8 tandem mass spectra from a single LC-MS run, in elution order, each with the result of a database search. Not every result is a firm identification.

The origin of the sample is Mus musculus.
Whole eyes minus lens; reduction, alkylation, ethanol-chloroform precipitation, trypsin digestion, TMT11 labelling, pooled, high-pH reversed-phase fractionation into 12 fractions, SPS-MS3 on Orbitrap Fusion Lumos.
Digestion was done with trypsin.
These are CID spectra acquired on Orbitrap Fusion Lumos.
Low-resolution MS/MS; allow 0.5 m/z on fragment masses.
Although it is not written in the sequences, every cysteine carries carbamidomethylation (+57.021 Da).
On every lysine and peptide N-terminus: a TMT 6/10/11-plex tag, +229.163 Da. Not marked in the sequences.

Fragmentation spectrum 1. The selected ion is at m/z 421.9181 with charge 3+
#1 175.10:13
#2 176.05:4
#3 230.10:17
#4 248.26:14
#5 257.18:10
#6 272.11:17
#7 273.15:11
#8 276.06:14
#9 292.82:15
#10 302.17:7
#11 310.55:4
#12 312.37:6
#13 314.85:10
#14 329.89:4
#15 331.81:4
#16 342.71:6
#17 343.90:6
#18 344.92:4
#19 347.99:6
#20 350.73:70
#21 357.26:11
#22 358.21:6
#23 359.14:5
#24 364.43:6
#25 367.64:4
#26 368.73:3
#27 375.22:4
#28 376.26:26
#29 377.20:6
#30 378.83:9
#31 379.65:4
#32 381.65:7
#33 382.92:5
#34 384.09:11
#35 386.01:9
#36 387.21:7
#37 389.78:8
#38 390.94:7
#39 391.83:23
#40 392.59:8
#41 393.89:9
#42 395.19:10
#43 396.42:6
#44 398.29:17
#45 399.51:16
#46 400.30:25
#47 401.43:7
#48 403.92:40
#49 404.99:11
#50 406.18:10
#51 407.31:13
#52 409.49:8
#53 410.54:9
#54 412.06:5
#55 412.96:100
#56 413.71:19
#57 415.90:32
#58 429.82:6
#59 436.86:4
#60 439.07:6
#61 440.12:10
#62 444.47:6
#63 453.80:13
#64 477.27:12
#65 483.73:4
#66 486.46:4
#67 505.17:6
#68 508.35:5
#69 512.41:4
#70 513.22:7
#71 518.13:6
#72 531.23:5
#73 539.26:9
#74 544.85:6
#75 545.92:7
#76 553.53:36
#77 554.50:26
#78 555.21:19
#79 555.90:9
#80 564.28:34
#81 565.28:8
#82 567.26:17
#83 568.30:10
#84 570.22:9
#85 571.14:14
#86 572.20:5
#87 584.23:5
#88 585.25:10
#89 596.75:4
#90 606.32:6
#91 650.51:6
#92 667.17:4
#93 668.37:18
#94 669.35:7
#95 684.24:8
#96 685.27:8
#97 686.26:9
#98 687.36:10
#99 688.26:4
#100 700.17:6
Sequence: RAQDSTK 50%
Precursor neutral mass: 1262.732 Da
Explained peaks: 350.73 [b4^2]; 376.26 [y1]; 377.20 [y1 13C]; 403.92 [y5^2]; 415.90 [p-H2O^3]; 477.27 [y2]; 564.28 [y3]; 565.28 [y3 13C]; 585.25 [b3]

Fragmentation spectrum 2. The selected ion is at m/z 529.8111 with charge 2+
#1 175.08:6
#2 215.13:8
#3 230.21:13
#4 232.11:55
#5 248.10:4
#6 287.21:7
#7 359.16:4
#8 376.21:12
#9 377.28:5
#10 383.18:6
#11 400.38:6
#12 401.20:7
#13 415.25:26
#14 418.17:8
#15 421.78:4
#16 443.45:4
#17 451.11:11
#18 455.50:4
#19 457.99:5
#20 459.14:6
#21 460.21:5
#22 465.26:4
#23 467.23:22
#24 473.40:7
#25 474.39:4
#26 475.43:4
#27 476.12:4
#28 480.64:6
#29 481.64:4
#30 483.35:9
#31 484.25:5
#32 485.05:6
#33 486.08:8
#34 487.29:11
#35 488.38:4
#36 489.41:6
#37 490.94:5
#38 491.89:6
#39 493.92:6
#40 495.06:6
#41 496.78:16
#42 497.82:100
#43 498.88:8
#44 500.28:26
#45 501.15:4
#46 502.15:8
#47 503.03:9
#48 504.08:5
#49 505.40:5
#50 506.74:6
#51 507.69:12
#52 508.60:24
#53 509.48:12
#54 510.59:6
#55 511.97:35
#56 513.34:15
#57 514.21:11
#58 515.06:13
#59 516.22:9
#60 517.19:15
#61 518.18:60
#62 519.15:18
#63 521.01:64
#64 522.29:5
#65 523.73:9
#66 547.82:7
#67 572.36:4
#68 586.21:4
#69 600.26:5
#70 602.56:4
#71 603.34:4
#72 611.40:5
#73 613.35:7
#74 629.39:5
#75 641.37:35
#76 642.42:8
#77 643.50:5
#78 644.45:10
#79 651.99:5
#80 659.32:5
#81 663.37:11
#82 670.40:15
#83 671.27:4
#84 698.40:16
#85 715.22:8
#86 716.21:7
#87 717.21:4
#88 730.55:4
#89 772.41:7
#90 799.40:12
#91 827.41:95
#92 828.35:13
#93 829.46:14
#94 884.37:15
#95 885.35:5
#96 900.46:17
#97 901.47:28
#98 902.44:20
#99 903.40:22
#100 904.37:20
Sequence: GQIIGEGR 60%
Precursor neutral mass: 1057.608 Da
Explained peaks: 175.08 [y1]; 232.11 [y2]; 287.21 [b1]; 415.25 [b2]; 418.17 [y4]; 500.28 [a3]; 521.01 [p-H2O^2]; 641.37 [b4]; 642.42 [b4 13C]; 644.45 [y6]; 670.40 [a5]; 698.40 [b5]; 772.41 [y7]; 799.40 [a6]; 827.41 [b6]; 828.35 [b6 13C]; 884.37 [b7]; 885.35 [b7 13C]

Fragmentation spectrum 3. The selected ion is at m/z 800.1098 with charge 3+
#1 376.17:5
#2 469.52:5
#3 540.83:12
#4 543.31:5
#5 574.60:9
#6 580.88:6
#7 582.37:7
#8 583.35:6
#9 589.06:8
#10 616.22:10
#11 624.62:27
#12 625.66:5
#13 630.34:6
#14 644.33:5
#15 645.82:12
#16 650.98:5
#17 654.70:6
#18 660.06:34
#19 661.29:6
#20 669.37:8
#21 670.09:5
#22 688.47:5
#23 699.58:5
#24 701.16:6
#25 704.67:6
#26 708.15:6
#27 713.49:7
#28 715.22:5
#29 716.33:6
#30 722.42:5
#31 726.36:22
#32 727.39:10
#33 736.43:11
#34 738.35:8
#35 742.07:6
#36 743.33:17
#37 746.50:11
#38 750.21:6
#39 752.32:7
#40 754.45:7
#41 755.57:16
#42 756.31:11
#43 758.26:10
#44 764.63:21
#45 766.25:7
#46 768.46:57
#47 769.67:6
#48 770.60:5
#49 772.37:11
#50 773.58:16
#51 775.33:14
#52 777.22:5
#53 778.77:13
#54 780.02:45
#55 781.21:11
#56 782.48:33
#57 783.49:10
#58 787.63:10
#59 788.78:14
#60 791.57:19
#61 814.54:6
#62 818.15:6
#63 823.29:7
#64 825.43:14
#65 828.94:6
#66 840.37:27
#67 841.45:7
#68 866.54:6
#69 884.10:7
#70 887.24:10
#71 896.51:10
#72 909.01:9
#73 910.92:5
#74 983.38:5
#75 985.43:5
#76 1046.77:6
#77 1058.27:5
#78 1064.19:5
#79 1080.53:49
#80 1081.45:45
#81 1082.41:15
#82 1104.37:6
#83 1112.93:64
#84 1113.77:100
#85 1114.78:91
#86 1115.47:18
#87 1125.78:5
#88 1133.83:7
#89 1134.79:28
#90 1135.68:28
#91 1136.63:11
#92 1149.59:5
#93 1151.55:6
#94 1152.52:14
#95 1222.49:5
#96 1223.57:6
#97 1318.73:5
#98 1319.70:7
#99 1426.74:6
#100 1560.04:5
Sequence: unassigned
Precursor neutral mass: 2397.308 Da

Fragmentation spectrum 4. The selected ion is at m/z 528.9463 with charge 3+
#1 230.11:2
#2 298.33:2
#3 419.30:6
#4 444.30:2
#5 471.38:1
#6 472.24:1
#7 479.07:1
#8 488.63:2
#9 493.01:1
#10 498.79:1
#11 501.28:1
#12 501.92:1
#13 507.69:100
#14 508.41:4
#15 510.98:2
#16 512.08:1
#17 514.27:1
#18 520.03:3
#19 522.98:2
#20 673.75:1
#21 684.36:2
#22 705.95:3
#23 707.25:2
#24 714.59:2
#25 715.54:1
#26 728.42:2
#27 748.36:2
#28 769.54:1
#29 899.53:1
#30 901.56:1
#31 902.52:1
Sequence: LEM[Oxidation]EIETYRR 90%
Error: -0.6 ppm
Share of listed intensity explained: 10%
Bond coverage: 3 of 9
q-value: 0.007
Organism: Mus musculus
Precursor neutral mass: 1583.817 Da
Residues the ladder does not order: L1-E4, I5-E6, T7-R9
Explained peaks: 298.33 [y4^2]; 419.30 [y6^2]; 522.98 [p-H2O^3]; 705.95 [b9^2]; 748.36 [b4]

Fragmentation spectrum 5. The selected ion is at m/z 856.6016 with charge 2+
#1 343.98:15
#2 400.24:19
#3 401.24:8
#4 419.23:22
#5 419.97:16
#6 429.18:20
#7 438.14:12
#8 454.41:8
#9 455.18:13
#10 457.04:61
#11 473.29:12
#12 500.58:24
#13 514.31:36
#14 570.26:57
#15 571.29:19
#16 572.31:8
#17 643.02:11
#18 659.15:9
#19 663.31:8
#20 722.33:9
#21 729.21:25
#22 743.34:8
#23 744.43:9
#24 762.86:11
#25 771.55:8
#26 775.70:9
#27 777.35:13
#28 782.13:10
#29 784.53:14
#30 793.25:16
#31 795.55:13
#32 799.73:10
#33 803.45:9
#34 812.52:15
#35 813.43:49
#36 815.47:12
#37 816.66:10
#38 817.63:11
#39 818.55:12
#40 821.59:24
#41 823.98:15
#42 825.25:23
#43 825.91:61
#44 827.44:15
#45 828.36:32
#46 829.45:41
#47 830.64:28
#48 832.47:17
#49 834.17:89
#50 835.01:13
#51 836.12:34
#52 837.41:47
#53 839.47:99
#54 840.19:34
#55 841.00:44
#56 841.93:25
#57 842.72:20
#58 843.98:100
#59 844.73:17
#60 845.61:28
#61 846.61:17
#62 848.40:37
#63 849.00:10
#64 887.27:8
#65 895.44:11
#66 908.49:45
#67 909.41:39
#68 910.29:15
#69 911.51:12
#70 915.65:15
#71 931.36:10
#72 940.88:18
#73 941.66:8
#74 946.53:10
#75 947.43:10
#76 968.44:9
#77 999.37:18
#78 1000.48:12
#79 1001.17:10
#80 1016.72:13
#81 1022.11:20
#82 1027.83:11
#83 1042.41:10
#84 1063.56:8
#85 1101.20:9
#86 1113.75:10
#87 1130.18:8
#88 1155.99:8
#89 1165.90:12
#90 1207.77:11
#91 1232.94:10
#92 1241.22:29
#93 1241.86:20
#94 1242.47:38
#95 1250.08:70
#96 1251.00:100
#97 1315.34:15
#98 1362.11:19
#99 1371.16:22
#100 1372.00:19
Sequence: no reliable match
Precursor neutral mass: 1711.189 Da

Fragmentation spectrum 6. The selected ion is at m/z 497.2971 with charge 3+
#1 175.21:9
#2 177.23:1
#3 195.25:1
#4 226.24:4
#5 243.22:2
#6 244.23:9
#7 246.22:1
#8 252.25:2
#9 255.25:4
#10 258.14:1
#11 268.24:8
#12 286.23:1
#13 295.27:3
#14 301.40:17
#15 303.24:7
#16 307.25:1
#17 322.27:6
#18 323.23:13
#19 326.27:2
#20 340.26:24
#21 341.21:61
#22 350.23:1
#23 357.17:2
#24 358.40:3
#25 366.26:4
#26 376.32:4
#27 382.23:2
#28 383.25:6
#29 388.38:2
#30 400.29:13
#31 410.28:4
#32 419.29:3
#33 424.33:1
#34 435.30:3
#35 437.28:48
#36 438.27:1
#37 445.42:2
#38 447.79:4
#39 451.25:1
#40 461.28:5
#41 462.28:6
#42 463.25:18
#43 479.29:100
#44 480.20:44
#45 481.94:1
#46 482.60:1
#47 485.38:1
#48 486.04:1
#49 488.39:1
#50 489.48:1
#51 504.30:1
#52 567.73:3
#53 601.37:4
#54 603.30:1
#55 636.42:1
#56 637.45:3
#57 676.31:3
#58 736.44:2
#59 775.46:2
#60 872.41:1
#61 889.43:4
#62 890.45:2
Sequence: GLFEVNPQK 70%
Precursor neutral mass: 1488.869 Da
Explained peaks: 301.40 [y3^2]; 376.32 [y1]; 388.38 [b5^2]; 400.29 [b2]; 463.25 [y6-H2O^2]; 601.37 [y3]; 676.31 [b4]; 889.43 [b6]; 890.45 [b6 13C]

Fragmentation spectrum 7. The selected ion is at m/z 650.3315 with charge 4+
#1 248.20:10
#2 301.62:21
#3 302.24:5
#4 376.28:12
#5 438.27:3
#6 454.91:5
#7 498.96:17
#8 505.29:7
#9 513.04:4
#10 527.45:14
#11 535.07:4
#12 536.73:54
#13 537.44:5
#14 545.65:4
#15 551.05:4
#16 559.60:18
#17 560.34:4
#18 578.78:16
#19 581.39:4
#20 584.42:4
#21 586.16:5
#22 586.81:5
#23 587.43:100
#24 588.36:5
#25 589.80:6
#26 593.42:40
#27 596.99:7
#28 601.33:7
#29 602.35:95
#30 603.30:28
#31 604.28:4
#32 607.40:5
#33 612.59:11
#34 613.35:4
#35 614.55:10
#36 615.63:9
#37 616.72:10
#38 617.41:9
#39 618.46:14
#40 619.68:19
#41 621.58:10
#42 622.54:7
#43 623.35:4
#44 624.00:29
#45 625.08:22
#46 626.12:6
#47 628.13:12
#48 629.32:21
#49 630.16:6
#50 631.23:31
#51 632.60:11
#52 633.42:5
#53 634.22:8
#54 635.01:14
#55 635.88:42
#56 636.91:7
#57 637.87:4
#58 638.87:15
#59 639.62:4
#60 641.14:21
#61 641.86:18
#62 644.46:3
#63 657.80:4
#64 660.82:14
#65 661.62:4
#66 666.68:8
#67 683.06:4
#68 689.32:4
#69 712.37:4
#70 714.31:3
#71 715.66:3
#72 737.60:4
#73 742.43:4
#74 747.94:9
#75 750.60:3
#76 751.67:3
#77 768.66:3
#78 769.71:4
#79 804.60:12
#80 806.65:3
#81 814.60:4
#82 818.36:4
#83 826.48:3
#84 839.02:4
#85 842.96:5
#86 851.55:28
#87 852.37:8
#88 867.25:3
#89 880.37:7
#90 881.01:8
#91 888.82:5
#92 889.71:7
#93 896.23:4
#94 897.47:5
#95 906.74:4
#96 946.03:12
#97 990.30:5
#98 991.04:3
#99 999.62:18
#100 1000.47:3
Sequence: no peptide assigned
Precursor neutral mass: 2597.297 Da

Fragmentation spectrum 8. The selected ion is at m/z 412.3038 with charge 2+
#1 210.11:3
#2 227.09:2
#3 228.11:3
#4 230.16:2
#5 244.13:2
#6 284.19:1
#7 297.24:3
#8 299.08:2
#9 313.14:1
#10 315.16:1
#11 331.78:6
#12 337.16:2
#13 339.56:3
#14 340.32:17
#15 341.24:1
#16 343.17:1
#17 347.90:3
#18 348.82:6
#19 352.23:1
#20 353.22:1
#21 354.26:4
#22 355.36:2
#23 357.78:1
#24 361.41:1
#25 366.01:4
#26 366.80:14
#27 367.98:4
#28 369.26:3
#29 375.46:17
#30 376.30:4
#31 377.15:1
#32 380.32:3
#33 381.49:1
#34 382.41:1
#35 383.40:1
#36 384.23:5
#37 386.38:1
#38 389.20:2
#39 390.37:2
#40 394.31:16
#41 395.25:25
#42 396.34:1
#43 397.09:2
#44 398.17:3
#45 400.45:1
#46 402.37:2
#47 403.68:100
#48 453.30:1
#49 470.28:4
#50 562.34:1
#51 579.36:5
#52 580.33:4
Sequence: no peptide assigned
Precursor neutral mass: 822.593 Da